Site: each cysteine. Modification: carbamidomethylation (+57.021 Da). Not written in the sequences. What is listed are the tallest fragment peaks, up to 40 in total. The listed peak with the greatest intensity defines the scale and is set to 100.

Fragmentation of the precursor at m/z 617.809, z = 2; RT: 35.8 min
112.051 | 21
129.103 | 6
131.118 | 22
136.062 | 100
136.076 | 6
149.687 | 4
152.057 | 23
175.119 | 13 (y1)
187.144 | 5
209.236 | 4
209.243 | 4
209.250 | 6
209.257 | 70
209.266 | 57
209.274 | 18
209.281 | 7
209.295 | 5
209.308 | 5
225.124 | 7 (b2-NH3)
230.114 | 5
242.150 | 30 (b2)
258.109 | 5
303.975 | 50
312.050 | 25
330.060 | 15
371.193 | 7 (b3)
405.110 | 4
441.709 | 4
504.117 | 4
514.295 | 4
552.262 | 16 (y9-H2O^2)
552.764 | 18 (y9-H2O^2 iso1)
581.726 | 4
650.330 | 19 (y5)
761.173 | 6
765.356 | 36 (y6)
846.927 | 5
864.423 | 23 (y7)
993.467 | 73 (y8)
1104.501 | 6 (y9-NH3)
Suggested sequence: IQEVDAQM(+31.99)LR
Estimated probability: 0.85
Next best: something unlisted (0.15)
Mods: dioxidation on M8
Cleavages seen: 5 of 9
Species: Mus musculus
Stretches of unproven order: I1-Q2, A6-L9

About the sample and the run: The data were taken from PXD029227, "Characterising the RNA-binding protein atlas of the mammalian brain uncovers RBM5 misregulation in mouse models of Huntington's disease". The sample analysed here came from Mus musculus. Brain hemispheres were dissociated to single cells, UV254-cross-linked or not, lysed in GndHCl and LysC-digested. Lysates were pre-cleared with empty beads (some samples), pulled down with oligo(dT), RNase-treated and trypsin-digested. Peptides were desalted on SCX/C18 StageTips and run by nanoLC-MS/MS on a Q Exactive HF with HCD DDA top12. Sample details: material: brain hemisphere dissociated cells; genotype: wild type (R6/2 littermate); treatment: not cross-linked; extract: oligo(dT) pull-down of RNA-bound peptides; method: Q Exactive HF, C18 nanoLC, DDA. Proteolysis: trypsin. Frag. method: HCD.